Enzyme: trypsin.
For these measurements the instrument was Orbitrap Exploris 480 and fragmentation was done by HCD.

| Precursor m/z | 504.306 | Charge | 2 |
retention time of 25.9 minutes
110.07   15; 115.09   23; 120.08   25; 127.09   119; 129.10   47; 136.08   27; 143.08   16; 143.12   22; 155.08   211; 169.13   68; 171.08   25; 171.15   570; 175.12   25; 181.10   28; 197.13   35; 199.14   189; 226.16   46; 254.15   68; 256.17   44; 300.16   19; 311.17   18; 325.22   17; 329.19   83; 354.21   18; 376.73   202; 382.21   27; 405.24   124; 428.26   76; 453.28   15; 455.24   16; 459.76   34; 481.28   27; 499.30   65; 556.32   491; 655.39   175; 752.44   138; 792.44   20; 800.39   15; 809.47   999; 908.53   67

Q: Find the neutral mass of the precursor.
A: Subtract 1.00728 from the m/z and multiply the result by 2: 1006.597 Da.

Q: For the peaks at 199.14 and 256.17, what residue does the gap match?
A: Peak-to-peak difference 57.03; matches glycine (G), residue mass 57.02.

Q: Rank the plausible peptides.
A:
1. VVGPVGAVGPR | 0.99

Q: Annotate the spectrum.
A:
y1	175.12
y3	329.19
y4	428.26
y5	499.30
y6	556.32
y7	655.39
y8	752.44
y8(2+)	376.73
y9	809.47
y9(2+)	405.24
y10	908.53
b2	199.14
b3	256.17
y9-NH3	792.44
a2	171.15
GP-CO internal	127.09
GP internal	155.08
PV-CO internal	169.13
PV internal	197.13
VGP internal	254.15
GPVG internal	311.17
PVGAVG internal	481.28